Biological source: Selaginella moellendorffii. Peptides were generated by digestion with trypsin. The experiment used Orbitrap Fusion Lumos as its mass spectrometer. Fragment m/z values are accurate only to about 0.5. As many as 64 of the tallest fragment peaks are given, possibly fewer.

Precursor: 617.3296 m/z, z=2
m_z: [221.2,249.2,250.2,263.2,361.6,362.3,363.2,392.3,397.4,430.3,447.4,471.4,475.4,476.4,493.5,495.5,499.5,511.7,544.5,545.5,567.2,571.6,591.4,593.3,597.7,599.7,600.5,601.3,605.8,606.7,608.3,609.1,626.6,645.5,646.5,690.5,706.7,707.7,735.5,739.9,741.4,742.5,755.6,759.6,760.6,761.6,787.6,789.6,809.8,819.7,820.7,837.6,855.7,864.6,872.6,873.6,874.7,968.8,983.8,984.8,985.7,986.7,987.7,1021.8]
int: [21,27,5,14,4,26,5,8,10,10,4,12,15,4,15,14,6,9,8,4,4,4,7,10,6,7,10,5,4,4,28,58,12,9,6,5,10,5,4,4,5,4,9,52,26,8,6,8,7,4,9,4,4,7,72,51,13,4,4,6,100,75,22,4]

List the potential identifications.
TFILNTFYSK
Confidence: 99%

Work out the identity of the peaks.
mz,ion
397.4,y3
544.5,y4
645.5,y5
759.6,y6
872.6,y7
985.7,y8
493.5,y8^2+
567.2,y9^2+
249.2,b2
362.3,b3
475.4,b4
690.5,b6
837.6,b7
741.4,y6-H2O
855.7,y7-NH3
968.8,y8-NH3
571.6,b5-H2O
819.7,b7-H2O
820.7,b7-NH3
983.8,b8-NH3
221.2,a2
447.4,a4
608.3,parent-H2O^2+
363.2,b3 isotope
476.4,b4 isotope
760.6,y6 isotope
873.6,y7 isotope
986.7,y8 isotope

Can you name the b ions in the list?
b2, b3, b4, b6 and b7.